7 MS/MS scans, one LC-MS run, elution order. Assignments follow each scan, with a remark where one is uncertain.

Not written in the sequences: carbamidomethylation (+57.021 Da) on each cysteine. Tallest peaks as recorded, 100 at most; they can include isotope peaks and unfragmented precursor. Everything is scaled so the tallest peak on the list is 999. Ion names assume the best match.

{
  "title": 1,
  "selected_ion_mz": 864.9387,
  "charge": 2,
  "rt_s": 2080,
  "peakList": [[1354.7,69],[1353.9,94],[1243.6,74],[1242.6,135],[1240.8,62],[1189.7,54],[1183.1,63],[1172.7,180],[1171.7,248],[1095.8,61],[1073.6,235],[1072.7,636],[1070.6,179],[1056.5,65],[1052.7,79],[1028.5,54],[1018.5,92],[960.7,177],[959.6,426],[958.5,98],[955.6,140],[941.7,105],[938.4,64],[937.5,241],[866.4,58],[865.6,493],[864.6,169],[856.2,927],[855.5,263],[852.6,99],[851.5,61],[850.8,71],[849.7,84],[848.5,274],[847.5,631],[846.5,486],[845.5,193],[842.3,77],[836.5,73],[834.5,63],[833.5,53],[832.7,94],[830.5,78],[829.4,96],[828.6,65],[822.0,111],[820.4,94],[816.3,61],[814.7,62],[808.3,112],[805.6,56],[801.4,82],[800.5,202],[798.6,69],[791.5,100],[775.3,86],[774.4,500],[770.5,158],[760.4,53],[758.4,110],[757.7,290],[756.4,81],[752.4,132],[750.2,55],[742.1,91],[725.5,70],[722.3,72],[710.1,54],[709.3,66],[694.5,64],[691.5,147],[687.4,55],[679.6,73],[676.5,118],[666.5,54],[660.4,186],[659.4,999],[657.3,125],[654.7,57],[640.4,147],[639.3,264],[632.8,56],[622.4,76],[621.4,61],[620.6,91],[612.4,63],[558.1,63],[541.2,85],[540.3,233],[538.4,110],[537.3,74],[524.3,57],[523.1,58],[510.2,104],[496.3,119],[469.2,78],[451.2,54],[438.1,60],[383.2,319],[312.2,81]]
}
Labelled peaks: 312.2 = y2, 383.2 = y3, 469.2 = b5-18, 496.3 = y4, 540.3 = b6-18, 639.3 = b7-18, 657.3 = b7, 659.4 = y5, 660.4 = y5 iso1, 752.4 = b8-18, 770.5 = b8, 774.4 = y6, 775.3 = y6 iso1, 800.5 = y15(2+), 845.5 = y7, 856.2 = precursor-18(2+), 937.5 = b10-18, 955.6 = b10, 959.6 = y8, 960.7 = y8 iso1, 1052.7 = b11-18, 1070.6 = b11, 1072.7 = y9, 1073.6 = y9 iso1, 1171.7 = y10, 1172.7 = y10 iso1, 1242.6 = y11, 1243.6 = y11 iso1
First choice: EATGQAVLNAN(+0.98)YIAHR
Assignment confidence: 99%
Mods: deamidation on N11 | Mass error: +2.2 ppm | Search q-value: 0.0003 | Neutral mass: 1727.863 Da | Stretches of unproven order: A2-Q5, H15-R16

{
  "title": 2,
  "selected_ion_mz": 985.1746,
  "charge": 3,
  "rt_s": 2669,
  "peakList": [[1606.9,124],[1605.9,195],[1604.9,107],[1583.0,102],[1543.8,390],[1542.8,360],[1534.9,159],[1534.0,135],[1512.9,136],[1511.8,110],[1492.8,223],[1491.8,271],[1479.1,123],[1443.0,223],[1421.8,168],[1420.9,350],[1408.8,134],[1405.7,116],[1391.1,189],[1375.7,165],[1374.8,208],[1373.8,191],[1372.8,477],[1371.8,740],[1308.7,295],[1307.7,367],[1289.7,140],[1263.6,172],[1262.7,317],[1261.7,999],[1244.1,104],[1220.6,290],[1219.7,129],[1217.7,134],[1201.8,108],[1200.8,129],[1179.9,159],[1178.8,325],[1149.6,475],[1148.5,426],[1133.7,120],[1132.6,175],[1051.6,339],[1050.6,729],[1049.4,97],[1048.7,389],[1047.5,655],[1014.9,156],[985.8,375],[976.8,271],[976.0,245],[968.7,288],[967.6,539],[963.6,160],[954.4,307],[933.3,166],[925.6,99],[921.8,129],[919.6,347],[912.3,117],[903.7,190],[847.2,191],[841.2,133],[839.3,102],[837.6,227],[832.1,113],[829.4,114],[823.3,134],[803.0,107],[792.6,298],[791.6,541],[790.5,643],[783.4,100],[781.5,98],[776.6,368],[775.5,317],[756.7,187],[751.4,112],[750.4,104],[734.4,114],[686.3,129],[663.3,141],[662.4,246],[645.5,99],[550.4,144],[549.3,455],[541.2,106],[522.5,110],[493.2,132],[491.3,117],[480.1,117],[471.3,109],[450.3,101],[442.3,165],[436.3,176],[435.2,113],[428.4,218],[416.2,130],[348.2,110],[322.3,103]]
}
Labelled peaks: 442.3 = b4, 756.7 = y12(2+), 775.5 = b7, 781.5 = b15-18(2+), 790.5 = b15(2+), 847.2 = b16(2+), 903.7 = b17(2+), 954.4 = b18(2+), 967.6 = b9-18, 968.7 = b9-18 iso1, 1047.5 = y8, 1148.5 = y9, 1261.7 = y10, 1262.7 = y10 iso1, 1371.8 = b13, 1372.8 = b13 iso1, 1374.8 = y11, 1375.7 = y11 iso1, 1511.8 = y12
First choice: RGVEVPHPLISAN(+0.98)AHIITPYHQTMDR
Assignment confidence: 95%
Mods: deamidation on N13 | Mass error: -0.3 ppm | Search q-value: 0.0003 | Organism: Cutibacterium granulosum | Neutral mass: 2952.502 Da | Stretches of unproven order: R1-E4, V5-H7, P8-N13, P19-R26

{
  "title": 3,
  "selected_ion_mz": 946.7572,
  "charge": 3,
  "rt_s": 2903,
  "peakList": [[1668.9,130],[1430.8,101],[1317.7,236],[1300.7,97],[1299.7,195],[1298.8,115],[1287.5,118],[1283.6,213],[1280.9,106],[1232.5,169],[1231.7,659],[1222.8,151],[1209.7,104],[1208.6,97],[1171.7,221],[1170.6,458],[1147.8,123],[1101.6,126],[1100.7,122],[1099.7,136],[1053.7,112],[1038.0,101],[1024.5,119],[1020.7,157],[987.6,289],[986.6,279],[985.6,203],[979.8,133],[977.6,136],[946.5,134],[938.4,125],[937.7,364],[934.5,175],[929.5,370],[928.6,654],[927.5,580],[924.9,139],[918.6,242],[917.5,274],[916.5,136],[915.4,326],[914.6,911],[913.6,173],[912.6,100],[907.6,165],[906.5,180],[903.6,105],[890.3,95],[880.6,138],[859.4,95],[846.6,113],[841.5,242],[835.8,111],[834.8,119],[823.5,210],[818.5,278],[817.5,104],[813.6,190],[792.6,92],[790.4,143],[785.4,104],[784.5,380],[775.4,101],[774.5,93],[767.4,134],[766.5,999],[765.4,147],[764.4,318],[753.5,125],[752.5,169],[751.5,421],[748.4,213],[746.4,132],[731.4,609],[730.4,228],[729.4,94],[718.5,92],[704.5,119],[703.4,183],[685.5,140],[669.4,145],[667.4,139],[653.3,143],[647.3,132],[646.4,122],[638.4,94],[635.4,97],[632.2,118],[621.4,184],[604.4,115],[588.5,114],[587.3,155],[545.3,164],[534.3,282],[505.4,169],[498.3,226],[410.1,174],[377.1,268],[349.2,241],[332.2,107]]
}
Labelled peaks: 377.1 = y3 or b4, 505.4 = y4, 545.3 = b6, 587.3 = y5-17, 604.4 = y5, 646.4 = b7, 685.5 = y11(2+), 746.4 = y6-18, 764.4 = y6, 765.4 = y6 iso1, 834.8 = b18(2+), 880.6 = b9, 927.5 = y7, 979.8 = y18(2+), 1024.5 = b11, 1038.0 = b21(2+), 1053.7 = y19(2+), 1147.8 = y21(2+), 1170.6 = y9, 1171.7 = y9 iso1, 1231.7 = y23(2+) or b24(2+), 1283.6 = b14, 1668.9 = b18
First choice: GYGVPATSFSGGTTGEQAN(+0.98)QYCVQETK
Assignment confidence: 65%
Next best: GYGVPATSFSGGTTGEQANQ(+0.98)YCVQETK, 30%
The fragments leave the site open.
Neutral mass: 2837.250 Da

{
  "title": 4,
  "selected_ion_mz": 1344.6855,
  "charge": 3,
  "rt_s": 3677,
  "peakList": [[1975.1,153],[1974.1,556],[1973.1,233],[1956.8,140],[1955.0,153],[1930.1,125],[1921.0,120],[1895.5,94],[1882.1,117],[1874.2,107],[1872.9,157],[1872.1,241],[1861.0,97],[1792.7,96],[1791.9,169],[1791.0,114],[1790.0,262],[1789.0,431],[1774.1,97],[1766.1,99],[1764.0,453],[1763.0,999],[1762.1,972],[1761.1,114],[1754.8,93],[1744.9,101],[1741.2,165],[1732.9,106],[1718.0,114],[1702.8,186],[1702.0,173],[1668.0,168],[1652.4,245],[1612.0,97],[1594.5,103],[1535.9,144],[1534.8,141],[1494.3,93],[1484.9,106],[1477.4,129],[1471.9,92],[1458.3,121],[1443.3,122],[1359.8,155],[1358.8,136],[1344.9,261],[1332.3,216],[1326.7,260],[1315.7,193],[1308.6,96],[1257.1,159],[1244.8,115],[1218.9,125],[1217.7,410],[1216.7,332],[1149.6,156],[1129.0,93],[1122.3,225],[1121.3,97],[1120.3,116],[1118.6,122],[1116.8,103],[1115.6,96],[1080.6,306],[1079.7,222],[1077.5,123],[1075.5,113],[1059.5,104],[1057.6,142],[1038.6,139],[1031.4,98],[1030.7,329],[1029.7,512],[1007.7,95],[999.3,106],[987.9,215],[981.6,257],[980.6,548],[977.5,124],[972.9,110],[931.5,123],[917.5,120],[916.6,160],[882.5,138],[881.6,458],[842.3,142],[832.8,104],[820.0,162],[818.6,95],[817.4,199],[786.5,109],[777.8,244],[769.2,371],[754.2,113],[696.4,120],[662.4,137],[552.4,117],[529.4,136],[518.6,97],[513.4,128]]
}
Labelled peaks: 513.4 = b4, 552.4 = y4, 777.8 = y20(3+), 817.4 = y6, 818.6 = y6 iso1, 881.6 = y14(2+), 916.6 = b8, 917.5 = b8 iso1, 980.6 = y7, 981.6 = y7 iso1, 987.9 = b18(2+), 1029.7 = b9, 1030.7 = b9 iso1, 1079.7 = y8, 1080.6 = y18(2+), 1116.8 = b10, 1216.7 = y9, 1244.8 = b11, 1315.7 = y10, 1359.8 = b12, 1477.4 = b27(2+), 1535.9 = y12, 1668.0 = y29(2+) or b30-18(2+), 1741.2 = b31(2+), 1762.1 = y14, 1763.0 = y14 iso1, 1774.1 = b16, 1861.0 = y15, 1882.1 = y33(2+), 1974.1 = b18, 1975.1 = b18 iso1
First choice: IRQDNAAFLSQN(+0.98)ITEAVTPTVPEGYVHVYHQYTIR
Assignment confidence: 20%
Next best: IRQDNAAFLSQNITEAVTPTVPEGYVHVYHQYTIR as its M+1 isotope, 20%; IRQDN(+0.98)AAFLSQNITEAVTPTVPEGYVHVYHQYTIR, 10%; IRQDNAAFLSQ(+0.98)NITEAVTPTVPEGYVHVYHQYTIR, 5%; something else, 45%
Neutral mass: 4031.035 Da

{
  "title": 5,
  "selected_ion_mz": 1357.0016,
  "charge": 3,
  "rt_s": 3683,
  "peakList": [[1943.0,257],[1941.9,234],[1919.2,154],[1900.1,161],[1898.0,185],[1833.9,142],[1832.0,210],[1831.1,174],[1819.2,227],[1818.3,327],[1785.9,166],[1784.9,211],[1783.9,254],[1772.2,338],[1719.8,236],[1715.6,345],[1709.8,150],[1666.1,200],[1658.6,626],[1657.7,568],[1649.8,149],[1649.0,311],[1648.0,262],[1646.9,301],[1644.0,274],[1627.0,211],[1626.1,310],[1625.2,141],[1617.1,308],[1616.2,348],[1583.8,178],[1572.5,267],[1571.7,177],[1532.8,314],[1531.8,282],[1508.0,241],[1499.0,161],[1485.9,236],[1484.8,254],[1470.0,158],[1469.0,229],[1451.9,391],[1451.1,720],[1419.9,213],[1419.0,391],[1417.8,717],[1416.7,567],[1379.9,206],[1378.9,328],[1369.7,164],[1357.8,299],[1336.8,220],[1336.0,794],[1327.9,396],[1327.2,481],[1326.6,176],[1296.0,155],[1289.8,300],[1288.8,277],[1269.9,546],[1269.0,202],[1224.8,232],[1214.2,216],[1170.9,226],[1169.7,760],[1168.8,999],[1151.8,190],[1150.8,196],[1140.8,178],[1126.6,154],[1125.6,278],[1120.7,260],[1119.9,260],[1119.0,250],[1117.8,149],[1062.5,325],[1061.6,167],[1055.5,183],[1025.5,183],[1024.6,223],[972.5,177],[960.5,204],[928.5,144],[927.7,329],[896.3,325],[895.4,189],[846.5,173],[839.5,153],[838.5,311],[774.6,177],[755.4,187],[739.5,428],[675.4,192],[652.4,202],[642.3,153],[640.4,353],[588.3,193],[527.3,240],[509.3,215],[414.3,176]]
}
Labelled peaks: 414.3 = b4, 509.3 = b5-18, 527.3 = b5, 640.4 = b6, 652.4 = y6, 739.5 = y7, 755.4 = b7, 838.5 = y8, 839.5 = y8 iso1, 1024.6 = y10, 1025.5 = y10 iso1, 1125.6 = y11, 1126.6 = y11 iso1, 1168.8 = b11, 1169.7 = b11 iso1, 1214.2 = y24(2+), 1269.9 = b24(2+), 1296.0 = y25(2+), 1327.2 = b25(2+), 1378.9 = b13, 1379.9 = b13 iso1, 1416.7 = y14, 1451.1 = y28(2+), 1508.0 = y29(2+), 1531.8 = y15, 1532.8 = y15 iso1, 1571.7 = y30(2+), 1616.2 = b31(2+), 1646.9 = y16, 1648.0 = y16 iso1, 1657.7 = y32(2+), 1666.1 = b32(2+), 1715.6 = y33(2+), 1772.2 = y34(2+), 1783.9 = y17, 1784.9 = y17 iso1, 1900.1 = b18, 1941.9 = y19, 1943.0 = y19 iso1
First choice: SVQVLIDGDKLPITYGAQ(+0.98)DISAHDDGAYTGEVSGTM(+15.99)LSK
Assignment confidence: 65%
Next best: something else, 35%
Neutral mass: 4067.983 Da

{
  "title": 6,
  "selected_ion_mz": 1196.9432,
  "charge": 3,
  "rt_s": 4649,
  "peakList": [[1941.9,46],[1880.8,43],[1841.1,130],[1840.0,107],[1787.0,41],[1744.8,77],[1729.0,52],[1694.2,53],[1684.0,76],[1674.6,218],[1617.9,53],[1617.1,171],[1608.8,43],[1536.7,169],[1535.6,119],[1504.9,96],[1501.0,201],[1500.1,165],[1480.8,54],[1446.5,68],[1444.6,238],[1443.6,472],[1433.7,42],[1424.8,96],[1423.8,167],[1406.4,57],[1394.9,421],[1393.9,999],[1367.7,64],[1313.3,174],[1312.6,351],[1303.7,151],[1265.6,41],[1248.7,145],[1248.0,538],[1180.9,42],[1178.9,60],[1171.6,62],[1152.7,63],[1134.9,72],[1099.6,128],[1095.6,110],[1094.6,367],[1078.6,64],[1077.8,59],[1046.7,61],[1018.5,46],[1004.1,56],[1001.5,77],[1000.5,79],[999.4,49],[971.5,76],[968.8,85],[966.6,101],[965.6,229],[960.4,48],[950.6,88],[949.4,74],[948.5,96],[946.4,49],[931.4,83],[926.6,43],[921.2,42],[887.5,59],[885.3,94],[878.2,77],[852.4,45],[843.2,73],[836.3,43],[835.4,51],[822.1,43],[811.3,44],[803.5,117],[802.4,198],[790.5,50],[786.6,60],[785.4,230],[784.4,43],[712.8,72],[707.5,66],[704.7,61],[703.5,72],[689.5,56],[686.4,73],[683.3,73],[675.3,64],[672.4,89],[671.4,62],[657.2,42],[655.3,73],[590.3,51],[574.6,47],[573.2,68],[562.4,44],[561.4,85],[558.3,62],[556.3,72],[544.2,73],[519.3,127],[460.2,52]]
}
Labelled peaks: no assignments
First choice: unassigned
Neutral mass: 3587.808 Da

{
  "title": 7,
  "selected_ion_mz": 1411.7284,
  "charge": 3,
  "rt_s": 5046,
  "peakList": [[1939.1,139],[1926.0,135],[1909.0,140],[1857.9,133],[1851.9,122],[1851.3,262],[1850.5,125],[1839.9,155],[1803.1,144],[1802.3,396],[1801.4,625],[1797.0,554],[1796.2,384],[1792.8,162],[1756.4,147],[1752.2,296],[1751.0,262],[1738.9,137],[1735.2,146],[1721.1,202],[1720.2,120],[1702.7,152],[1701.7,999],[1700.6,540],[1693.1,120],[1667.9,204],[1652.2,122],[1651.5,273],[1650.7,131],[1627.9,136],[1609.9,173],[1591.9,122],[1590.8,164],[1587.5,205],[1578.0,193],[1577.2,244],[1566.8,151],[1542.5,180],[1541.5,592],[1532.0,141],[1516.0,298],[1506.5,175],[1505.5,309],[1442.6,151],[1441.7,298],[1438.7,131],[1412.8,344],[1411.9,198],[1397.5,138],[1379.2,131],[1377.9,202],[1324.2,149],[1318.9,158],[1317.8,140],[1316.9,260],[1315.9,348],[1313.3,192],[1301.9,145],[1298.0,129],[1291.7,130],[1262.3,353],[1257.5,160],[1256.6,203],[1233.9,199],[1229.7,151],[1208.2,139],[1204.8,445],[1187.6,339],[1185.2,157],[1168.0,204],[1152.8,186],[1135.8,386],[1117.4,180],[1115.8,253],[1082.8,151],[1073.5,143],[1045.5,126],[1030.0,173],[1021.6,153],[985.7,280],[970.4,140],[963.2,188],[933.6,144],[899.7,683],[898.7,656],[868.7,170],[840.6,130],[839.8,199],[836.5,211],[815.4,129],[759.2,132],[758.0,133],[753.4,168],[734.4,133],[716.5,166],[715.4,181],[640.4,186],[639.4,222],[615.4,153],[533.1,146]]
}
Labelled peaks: 639.4 = y5, 715.4 = b7-18, 839.8 = y7, 840.6 = y7 iso1, 898.7 = y16(2+), 933.6 = b9, 963.2 = y17(2+), 1115.8 = y9, 1135.8 = y20(2+), 1168.0 = y32(3+), 1204.8 = b12-18, 1313.3 = y23(2+), 1315.9 = y11, 1316.9 = y11 iso1, 1377.9 = y24(2+), 1590.8 = b16-18, 1591.9 = b16-18 iso1, 1627.9 = y14, 1701.7 = y31(2+), 1751.0 = y32(2+), 1796.2 = y16, 1801.4 = y33(2+), 1851.3 = y34(2+)
First choice: VFGNDVTVTFAAEAGQ(+0.98)LELN(+0.98)VMEPALAQSLFESIHLLTR
Assignment confidence: 40%
Next best: VFGNDVTVTFAAEAGQ(+0.98)LELNVMEPALAQ(+0.98)SLFESIHLLTR, 40%; VFGNDVTVTFAAEAGQLELN(+0.98)VMEPALAQ(+0.98)SLFESIHLLTR, 10%
The fragments leave the site open.
Organism: Cutibacterium granulosum | Neutral mass: 4232.163 Da

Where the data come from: Sample source (organism): Cutibacterium granulosum DSM 20700. Cleavage enzyme: trypsin. Spectra were recorded on Orbitrap Fusion Lumos using CID fragmentation. Expect fragment mass errors of up to 0.5 m/z.